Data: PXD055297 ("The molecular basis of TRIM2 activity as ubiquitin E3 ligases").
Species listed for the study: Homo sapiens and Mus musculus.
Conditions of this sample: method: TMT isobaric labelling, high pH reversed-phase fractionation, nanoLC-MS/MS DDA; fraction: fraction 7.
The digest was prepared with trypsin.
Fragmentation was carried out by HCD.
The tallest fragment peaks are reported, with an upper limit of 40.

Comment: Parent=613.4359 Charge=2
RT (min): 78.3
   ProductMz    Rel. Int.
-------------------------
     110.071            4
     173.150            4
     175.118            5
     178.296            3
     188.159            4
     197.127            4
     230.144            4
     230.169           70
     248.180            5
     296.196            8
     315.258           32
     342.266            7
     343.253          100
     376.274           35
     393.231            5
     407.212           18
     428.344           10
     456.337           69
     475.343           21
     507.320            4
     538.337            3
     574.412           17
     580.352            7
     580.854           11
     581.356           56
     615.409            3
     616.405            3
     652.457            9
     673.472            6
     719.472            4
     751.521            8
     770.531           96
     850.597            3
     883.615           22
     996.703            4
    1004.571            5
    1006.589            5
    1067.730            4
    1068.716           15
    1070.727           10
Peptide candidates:
1. [+229.1629]-LLPVVVK[+229.1629]	75%
2. [+229.1629]-IIPVVVK[+229.1629]	25%
The sequence fits with Ile and with Leu.
Fragment annotation, assuming the first:
197.127: PV internal
230.169: intact tag
296.196: PVV internal
315.258: a1
343.253: b1
376.274: y1
428.344: a2
456.337: b2
475.343: y2
574.412: y3
652.457: b4
673.472: y4
751.521: b5
770.531: y5
850.597: b6
883.615: y6